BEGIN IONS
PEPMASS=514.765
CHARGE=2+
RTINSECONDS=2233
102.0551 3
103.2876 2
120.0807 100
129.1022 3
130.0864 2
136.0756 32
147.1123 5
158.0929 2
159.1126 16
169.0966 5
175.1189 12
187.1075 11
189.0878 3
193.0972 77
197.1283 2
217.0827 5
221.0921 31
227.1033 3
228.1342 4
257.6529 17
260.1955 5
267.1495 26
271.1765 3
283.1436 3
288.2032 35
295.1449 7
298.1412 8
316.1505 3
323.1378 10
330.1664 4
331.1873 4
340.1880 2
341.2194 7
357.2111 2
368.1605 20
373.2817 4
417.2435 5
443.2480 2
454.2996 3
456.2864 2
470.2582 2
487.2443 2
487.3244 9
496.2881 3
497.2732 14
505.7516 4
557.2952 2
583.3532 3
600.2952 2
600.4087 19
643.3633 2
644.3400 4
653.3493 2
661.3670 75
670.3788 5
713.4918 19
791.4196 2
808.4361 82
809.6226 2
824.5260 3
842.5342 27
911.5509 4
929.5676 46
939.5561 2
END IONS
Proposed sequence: GYFFPELR (confidence 99%)
Formula: C51H69N11O12 | Theoretical neutral mass: 1027.5127 Da | Share of listed intensity explained: 68% | Cleavages seen: 6 of 7 | Protein's organism: Cellulophaga lytica
Peak assignments:
mz,ion
102.06,E immonium
120.08,F immonium
136.08,Y immonium
158.09,y1-NH3+
175.12,y1+
193.10,a2+
221.09,b2+
227.10,internal PE
257.65,y4++
267.15,internal FF-CO
271.18,y2-NH3+
288.20,y2+
295.14,internal FF
331.19,y5++
340.19,internal PEL
368.16,b3+
417.24,y3+
496.29,y4-H2O+
497.27,y4-NH3+
644.34,y5-NH3+
661.37,y5+
808.44,y6+
Apparently also in the isolation window: VSEILNLLK (2+), giving y1+ 147.11, b2+ 187.11, y2+ 260.20, b3+ 316.15, y3+ 373.28, y4+ 487.32, y5+ 600.41, y6+ 713.49, y7+ 842.53, y8+ 929.57

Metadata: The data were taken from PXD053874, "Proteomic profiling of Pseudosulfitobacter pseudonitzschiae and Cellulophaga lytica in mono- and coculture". The study covers Cellulophaga lytica and Pseudosulfitobacter pseudonitzschiae. Experimental condition: material: cells from agar colonies; medium: RMAR agar (1.2% agar). The protein sample was treated with trypsin for digestion. Instrument and fragmentation method: Orbitrap Exploris 480, HCD.